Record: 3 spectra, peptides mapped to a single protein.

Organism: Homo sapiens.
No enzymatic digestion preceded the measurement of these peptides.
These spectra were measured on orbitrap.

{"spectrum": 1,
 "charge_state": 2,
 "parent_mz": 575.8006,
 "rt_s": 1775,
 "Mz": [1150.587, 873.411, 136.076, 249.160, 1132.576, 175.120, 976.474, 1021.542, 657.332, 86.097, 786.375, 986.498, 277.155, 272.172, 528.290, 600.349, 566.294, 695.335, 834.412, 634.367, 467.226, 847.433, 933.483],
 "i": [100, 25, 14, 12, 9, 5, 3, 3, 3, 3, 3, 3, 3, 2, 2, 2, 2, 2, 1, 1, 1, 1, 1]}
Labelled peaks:
y1 +R	175.120
y3 +YE	467.226
y4 +V	566.294
y5 +E	695.335
y8 +AVR	1021.542
b7	847.433
b8 +E	976.474
y6-NH3	834.412
y7-NH3	933.483
parent	1150.587
immonium Y	136.076
Candidate: EAVREVYER
Probability: 90%
Likely interfering peptide: YLSEEQQPR, 2+, precursor 575.28. Ions: y2 272.172, b2 277.155, y4 528.290, y5 657.332, y6 786.375, y7 873.411, y8 986.498

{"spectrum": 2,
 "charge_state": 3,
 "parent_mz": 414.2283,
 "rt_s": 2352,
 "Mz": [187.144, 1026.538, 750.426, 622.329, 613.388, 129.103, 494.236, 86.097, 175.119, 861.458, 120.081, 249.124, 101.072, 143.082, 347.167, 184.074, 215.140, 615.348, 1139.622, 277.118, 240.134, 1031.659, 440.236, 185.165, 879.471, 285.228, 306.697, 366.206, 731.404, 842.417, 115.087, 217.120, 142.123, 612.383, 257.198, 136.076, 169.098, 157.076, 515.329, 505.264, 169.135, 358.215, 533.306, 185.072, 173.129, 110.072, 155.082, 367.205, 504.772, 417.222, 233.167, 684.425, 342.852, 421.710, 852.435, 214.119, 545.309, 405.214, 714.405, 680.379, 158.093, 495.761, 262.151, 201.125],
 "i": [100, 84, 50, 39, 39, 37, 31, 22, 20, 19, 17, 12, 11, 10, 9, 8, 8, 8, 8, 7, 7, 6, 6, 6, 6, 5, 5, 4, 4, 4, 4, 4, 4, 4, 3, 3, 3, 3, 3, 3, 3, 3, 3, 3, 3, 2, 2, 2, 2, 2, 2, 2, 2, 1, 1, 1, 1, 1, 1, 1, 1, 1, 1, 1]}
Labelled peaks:
y1 +R	175.119
y3 +GD	347.167
y4 +F	494.236
y5 +K	622.329
y6 +K	750.426
y7 +E	879.471
y7^2+	440.236
y8 +F	1026.538
y8^3+	342.852
y9 +I	1139.622
b2 +TI	215.140
y1-NH3	158.093
y6-NH3^2+	367.205
y7-H2O	861.458
y8-H2O^2+	504.772
y8-NH3^2+	505.264
a2	187.144
int(FE-CO)	249.124
int(KK)	257.198
int(FE)	277.118
int(FEK)	405.214
int(FEKK)	533.306
immonium L/I	86.097
immonium F	120.081
Candidate: TIFEKKFGDR
Probability: 99%

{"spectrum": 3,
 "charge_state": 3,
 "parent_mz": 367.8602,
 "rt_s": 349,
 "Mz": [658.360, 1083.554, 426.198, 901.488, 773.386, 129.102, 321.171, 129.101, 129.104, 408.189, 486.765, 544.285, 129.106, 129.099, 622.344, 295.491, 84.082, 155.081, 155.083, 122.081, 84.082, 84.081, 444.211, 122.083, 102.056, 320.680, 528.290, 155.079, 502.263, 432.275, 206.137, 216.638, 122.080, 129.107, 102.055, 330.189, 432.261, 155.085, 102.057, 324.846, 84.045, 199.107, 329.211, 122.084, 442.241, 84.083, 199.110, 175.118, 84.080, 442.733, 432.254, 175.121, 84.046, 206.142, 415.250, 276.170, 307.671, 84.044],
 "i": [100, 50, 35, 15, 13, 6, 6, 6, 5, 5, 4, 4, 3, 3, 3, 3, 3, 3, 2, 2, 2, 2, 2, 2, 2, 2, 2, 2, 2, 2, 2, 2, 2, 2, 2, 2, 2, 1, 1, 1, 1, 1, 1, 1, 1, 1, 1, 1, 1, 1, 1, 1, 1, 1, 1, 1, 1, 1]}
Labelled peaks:
y1 +R	175.118
y2 +T	276.170
y3 +R	432.261
y3^2+	216.638
y5 +PE	658.360
y6 +D	773.386
y7 +K	901.488
y8^2+ +A	486.765
y8^3+	324.846
b4	444.211
y4-NH3	544.285
y5-H2O^2+	320.680
y5-NH3^2+	321.171
y7-H2O^2+	442.241
y7-NH3^2+	442.733
b4-H2O	426.198
a1	102.055
immonium E-H2O	84.044
immonium K-NH3	84.081
Candidate: EAKDPERTR
Probability: 99%

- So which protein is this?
  Crooked neck-like protein 1 (CRNKL1, Q9BZJ0).

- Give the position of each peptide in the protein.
  TIFEKKFGDR (456-465), EAVREVYER (508-516), EAKDPERTR (547-555).

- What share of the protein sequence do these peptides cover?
  A total of 28 of 848 residues (3%).